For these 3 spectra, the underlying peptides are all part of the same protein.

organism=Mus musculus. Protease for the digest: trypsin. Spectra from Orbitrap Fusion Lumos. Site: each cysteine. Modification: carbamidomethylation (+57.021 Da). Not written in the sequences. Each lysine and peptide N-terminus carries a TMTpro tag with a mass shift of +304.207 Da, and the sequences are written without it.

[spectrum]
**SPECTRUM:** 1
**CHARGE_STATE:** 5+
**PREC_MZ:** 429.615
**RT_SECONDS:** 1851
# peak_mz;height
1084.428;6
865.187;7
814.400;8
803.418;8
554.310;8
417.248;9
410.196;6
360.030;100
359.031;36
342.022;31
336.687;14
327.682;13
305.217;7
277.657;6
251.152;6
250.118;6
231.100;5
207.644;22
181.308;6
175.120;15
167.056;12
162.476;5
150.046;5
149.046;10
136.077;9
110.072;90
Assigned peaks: 175.120 y1 +R; 417.248 y3 +LE; 554.310 y4 +H; 277.657 y4 2+; 814.400 y6 +ME; 410.196 y9 3+ +HNY; 336.687 b3 2+ +HTE; 803.418 b4 +M; 327.682 b3-H2O 2+; 231.100 TE internal; 251.152 IH internal; 110.072 immonium H; 136.077 immonium Y; 305.217 tag ion
Rank 1: HTEMIHNYMEHLER - 99%

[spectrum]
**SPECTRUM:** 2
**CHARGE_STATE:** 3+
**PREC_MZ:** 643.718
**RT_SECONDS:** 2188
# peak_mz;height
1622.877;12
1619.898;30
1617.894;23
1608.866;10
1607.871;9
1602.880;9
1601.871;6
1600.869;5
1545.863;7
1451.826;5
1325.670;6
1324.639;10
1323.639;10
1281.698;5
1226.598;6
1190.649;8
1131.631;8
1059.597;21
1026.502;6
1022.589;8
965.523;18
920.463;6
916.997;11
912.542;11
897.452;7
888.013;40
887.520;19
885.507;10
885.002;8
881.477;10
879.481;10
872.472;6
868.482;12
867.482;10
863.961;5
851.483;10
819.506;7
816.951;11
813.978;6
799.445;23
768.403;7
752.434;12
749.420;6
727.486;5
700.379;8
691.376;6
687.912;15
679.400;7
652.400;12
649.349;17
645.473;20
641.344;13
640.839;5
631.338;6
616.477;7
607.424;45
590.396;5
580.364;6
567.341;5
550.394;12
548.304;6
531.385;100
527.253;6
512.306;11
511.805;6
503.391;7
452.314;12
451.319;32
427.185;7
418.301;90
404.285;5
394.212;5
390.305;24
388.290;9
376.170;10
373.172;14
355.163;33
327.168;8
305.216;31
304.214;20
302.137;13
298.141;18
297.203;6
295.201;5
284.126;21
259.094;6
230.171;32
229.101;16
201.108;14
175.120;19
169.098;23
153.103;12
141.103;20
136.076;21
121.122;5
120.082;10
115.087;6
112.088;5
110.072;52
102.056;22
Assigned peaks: 451.319 y1 +K; 550.394 y2 +V; 418.301 b1 +L; 531.385 b2 +I; 1022.589 b6; 511.805 b6 2+; 640.839 b8 2+ +EE; 691.376 y9-NH3 2+; 727.486 b4-NH3; 390.305 a1; 503.391 a2; 102.056 immonium E; 112.088 immonium R-NH3; 136.076 immonium Y; 305.216 tag ion
Rank 1: LIGRYDEEVVK - 99%

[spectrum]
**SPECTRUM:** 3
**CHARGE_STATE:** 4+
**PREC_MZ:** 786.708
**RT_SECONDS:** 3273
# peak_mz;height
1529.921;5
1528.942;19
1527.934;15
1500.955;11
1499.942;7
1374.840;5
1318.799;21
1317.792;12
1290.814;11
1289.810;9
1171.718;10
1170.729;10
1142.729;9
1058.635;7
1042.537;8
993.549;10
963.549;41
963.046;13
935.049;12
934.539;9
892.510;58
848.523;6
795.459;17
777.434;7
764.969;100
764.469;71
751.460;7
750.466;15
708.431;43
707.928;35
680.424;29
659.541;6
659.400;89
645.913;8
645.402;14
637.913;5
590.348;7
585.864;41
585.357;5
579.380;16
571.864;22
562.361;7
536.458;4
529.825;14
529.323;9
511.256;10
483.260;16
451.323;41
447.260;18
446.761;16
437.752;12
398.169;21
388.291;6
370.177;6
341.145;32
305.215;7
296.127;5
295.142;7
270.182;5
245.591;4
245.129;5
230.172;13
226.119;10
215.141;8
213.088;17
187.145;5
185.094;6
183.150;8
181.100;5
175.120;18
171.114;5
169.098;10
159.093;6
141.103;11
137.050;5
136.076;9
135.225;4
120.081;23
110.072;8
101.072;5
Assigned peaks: 451.323 y1 +K; 579.380 y2 +Q; 680.424 y3 +T; 795.459 y4 +D; 892.510 y5 +P; 446.761 y5 2+; 993.549 y6 +T; 529.323 b7 2+; 1170.729 b8 +I; 585.864 b8 2+; 1317.792 b9 +F; 659.400 b9 2+; 707.928 b10 2+ +P; 1527.934 b11 +L; 764.469 b11 2+; 848.523 b13 2+ +PA; 934.539 b15 2+ +GD; 963.046 b16 2+ +G; 437.752 y5-H2O 2+; 562.361 a2; 1142.729 a8; 1499.942 a11; 141.103 PA-CO internal; 169.098 PA internal; 171.114 LG internal; 185.094 PD-CO internal; 187.145 LT-CO internal; 213.088 PD internal; 215.141 LT internal; 226.119 PAG internal; 245.129 FP internal; 341.145 PAGD internal; 398.169 PAGDG internal; 511.256 PAGDGL internal; 101.072 immonium Q; 120.081 immonium F; 305.215 tag ion; 447.260 y5 2+ isotope; 708.431 b10 2+ isotope; 764.969 b11 2+ isotope; 935.049 b15 2+ isotope; 1500.955 a11 isotope; 1528.942 b11 isotope
Rank 1: ERPISLGIFPLPAGDGLLTPDTQK - 99%

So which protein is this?
C-Jun-amino-terminal kinase-interacting protein 4 (Spag9, Q58A65).

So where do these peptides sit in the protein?
LIGRYDEEVVK (38-48), HTEMIHNYMEHLER (163-176), ERPISLGIFPLPAGDGLLTPDTQK (199-222).

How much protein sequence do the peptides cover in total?
The coverage comes to 49 of 1321 residues, or 4%.